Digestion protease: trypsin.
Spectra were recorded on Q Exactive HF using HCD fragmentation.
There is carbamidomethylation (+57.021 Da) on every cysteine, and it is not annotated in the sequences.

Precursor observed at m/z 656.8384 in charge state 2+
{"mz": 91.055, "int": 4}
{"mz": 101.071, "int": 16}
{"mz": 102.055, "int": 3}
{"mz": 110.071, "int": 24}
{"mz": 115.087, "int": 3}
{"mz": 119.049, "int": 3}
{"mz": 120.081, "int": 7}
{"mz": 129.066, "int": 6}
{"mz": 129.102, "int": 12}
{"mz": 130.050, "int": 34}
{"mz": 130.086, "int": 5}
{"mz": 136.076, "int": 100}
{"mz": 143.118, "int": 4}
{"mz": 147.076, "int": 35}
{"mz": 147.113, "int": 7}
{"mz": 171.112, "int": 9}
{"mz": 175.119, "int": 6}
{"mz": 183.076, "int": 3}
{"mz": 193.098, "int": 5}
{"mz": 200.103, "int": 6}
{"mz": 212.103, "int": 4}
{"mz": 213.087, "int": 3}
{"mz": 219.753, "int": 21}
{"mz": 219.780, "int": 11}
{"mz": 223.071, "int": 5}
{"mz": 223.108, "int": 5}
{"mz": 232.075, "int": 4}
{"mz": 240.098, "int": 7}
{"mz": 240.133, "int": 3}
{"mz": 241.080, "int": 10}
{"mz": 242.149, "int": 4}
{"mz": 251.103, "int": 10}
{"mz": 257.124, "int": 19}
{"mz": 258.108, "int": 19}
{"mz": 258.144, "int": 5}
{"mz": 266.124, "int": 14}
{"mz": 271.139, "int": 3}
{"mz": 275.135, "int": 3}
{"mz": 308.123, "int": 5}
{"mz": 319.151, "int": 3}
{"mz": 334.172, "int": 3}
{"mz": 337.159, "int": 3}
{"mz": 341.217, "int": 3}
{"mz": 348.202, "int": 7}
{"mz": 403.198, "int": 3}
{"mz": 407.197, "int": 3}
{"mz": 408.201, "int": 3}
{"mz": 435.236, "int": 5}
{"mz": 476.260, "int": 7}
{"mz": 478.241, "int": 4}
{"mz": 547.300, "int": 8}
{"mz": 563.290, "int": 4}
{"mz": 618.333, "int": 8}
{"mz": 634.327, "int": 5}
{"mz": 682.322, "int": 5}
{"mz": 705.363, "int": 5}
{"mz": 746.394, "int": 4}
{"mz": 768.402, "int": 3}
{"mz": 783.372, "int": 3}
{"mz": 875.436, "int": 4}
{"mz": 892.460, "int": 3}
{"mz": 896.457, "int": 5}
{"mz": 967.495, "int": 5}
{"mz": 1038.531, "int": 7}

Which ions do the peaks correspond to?
  101.071 imm(Q)
  110.071 imm(H)
  129.066 y(1)-H2O
  130.050 y(1)-NH3
  136.076 imm(Y)
  143.118 a(2)
  147.076 y(1)
  171.112 b(2)
  200.103 internal QA
  223.108 internal YS-CO
  251.103 internal YS
  257.124 y(2)-H2O
  258.108 y(2)-NH3
  266.124 internal HQ
  271.139 internal QAA
  275.135 y(2)
  308.123 internal GYS
  334.172 b(3)
  337.159 internal HQA
  348.202 internal PLH
  403.198 b(4)-H2O
  435.236 internal SPLH
  476.260 internal PLHQ
  547.300 internal PLHQA
  618.333 internal PLHQAA
  682.322 y(6)
  768.402 b(7)
  875.436 y(8)-NH3
  892.460 y(8)
  896.457 b(8)
  967.495 b(9)
  1038.531 b(10)

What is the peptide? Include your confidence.
#1 LGYSPLHQAAQQ (confident, 99%)

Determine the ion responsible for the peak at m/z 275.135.
m/z 275.135 is identified as y(2), representing the last 2 residues (QQ), charge 1+.

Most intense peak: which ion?
The ion at m/z 136.076 is imm(Y), corresponding to the immonium ion of tyrosine.

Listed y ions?
y1, y2, y6 and y8.

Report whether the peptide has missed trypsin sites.
Missed cleavages: none.